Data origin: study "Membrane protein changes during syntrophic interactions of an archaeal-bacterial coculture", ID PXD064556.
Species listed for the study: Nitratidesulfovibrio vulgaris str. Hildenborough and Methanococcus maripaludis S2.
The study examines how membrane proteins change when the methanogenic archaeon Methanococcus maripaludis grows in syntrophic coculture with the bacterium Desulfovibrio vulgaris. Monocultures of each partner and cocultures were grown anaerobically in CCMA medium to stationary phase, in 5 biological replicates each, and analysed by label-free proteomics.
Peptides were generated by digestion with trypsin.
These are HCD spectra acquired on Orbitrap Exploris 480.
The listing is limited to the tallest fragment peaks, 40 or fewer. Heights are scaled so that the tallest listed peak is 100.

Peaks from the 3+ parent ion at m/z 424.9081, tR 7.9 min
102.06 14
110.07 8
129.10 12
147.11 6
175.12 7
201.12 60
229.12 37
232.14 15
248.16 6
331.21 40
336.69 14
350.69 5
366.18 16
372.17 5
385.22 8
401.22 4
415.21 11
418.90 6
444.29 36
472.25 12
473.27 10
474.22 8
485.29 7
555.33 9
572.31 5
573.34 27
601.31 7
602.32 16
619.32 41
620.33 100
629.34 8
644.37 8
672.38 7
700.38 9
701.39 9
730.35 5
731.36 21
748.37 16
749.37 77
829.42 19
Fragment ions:
175.12 → y1 +R
232.14 → y2 +G
331.21 → y3 +V
444.29 → y4 +I
573.34 → y5 +E
644.37 → y6 +A
485.29 → b4
572.31 → b5 +S
629.34 → b6 +G
700.38 → b7 +A
350.69 → b7++
829.42 → b8 +E
415.21 → b8++
555.33 → y5-H2O
672.38 → a7
418.90 → p-H2O+++
102.06 → immonium E
Peptide call: RKAESGAEIVGR (99%)
Modifications: none
Elemental formula: C52H93N19O18
Theoretical neutral mass: 1271.6946 Da
Error: +6.2 ppm
Explained intensity: 32%
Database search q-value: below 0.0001
Species: Nitratidesulfovibrio vulgaris
Residues the ladder does not order: R1-E4